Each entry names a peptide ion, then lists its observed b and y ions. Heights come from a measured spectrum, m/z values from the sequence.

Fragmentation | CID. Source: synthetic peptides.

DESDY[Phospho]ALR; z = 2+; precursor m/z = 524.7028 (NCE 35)
175.119,6.00 [y1]
245.077,33.01 [b2]
288.203,6.00 [y2]
332.109,6.00 [b3]
359.240,6.00 [y3]
402.668,26.00 [y6++]
447.136,6.00 [b4]
467.189,3.00 [y7++]
602.270,14.00 [y4]
690.165,3.00 [b5]
717.297,20.00 [y5]
761.203,2.00 [b6]
804.329,100.00 [y6]
874.287,5.00 [b7]

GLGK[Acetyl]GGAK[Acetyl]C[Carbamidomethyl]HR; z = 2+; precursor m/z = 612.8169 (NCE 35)
175.119,2.00 [y1]
228.134,4.00 [b3]
312.178,7.00 [y2]
385.690,1.00 [y6++]
398.240,8.00 [b4]
414.201,5.00 [y7++]
455.261,5.00 [b5]
457.232,1.00 [b9++]
472.209,22.00 [y3]
499.253,24.00 [y8++]
512.283,3.00 [b6]
525.761,3.00 [b10++]
527.764,81.98 [y9++]
583.320,8.00 [b7]
584.306,100.00 [y10++]
642.314,16.00 [y4]
713.351,8.00 [y5]
753.425,5.00 [b8]
770.373,20.00 [y6]
827.394,83.98 [y7]
913.456,3.00 [b9]
997.500,1.00 [y8]
1050.515,12.00 [b10]
1054.521,6.00 [y9]

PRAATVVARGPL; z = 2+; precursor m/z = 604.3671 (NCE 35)
229.155,6.00 [y2]
254.161,14.00 [b2]
286.176,6.00 [y3]
298.679,1.00 [b6++]
325.198,3.00 [b3]
396.235,2.00 [b4]
442.277,6.00 [y4]
461.783,58.98 [b9++]
477.790,5.00 [y10++]
490.293,20.00 [b10++]
497.283,3.00 [b5]
513.314,8.00 [y5]
538.820,100.00 [b11++]
555.841,12.00 [y11++]
596.352,50.98 [b6]
612.383,10.00 [y6]
695.420,11.00 [b7]
711.451,10.00 [y7]
766.457,12.00 [b8]
812.499,13.00 [y8]
883.536,16.00 [y9]
954.573,49.00 [y10]

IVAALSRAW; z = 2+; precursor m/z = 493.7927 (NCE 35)
205.097,83.35 [y1]
213.160,29.17 [b2]
276.134,12.50 [y2]
284.197,10.42 [b3]
355.234,16.66 [b4]
356.229,6.25 [b7++]
387.716,31.25 [y7++]
391.748,6.25 [b8++]
432.235,14.59 [y3]
437.251,2.08 [y8++]
468.318,31.25 [b5]
519.267,45.83 [y4]
555.350,8.33 [b6]
632.352,27.08 [y5]
703.389,20.84 [y6]
711.451,20.84 [b7]
774.426,100.00 [y7]
782.488,64.60 [b8]
873.494,2.08 [y8]

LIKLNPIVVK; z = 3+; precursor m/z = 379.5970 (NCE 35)
147.113,5.00 [y1]
227.175,10.00 [b2]
246.181,3.00 [y2]
278.197,29.00 [y5++]
291.702,2.00 [b5++]
340.229,24.00 [b6++]
345.250,49.00 [y3]
396.771,8.00 [b7++]
446.305,4.00 [b8++]
455.808,100.00 [y8++]
458.334,5.00 [y4]
468.354,2.00 [b4]
512.350,81.01 [y9++]
555.386,13.00 [y5]
582.397,12.00 [b5]
679.450,3.00 [b6]
782.513,3.00 [y7]

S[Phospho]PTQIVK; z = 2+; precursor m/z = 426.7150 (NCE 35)
147.113,47.00 [y1]
244.166,7.00 [y4++]
246.181,31.01 [y2]
265.058,41.99 [b2]
294.689,3.00 [y5++]
343.216,8.00 [y6++]
359.265,37.99 [y3]
366.106,6.00 [b3]
487.324,16.00 [y4]
494.165,20.00 [b4]
588.372,37.01 [y5]
607.249,25.00 [b5]
685.424,4.00 [y6]
706.317,100.00 [b6]

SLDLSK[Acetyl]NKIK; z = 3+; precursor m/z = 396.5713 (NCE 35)
201.123,8.00 [b2]
316.150,1.00 [b3]
380.240,2.00 [y6++]
436.782,5.00 [y7++]
464.759,2.00 [b8++]
494.295,100.00 [y8++]
550.837,3.00 [y9++]

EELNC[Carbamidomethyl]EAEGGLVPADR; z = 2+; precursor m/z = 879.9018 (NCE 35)
290.146,1.00 [y2]
458.236,100.00 [y4]
557.304,18.99 [y5]
646.250,1.00 [b5]
670.388,2.00 [y6]
727.410,5.00 [y7]
750.859,5.00 [y14++]
775.293,2.00 [b6]
784.431,15.00 [y8]
815.380,2.00 [y15++]
846.330,3.00 [b7]
913.474,8.00 [y9]
975.372,4.00 [b8]
984.511,6.00 [y10]
1032.394,2.00 [b9]
1089.415,2.00 [b10]
1113.553,3.00 [y11]
1202.499,12.00 [b11]
1273.584,5.00 [y12]
1301.568,60.99 [b12]
1387.627,2.00 [y13]
1584.685,1.00 [b15]

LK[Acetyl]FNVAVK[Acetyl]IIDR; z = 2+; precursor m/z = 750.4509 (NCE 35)
284.197,28.00 [b2]
290.146,10.00 [y2]
403.230,21.00 [y3]
431.265,14.00 [b3]
492.797,3.00 [b8++]
516.314,29.00 [y4]
535.322,2.00 [y9++]
545.308,9.00 [b4]
549.340,5.00 [b9++]
605.882,2.00 [b10++]
608.856,4.00 [y10++]
644.377,39.99 [b5]
663.395,4.00 [b11++]
686.420,64.01 [y5]
693.909,29.00 [y11++]
715.414,27.00 [b6]
785.488,30.00 [y6]
814.482,24.00 [b7]
856.525,85.99 [y7]
955.594,11.00 [y8]
984.588,23.00 [b8]
1069.636,40.99 [y9]
1097.672,18.01 [b9]
1210.756,18.01 [b10]
1216.705,100.00 [y10]
1325.783,8.00 [b11]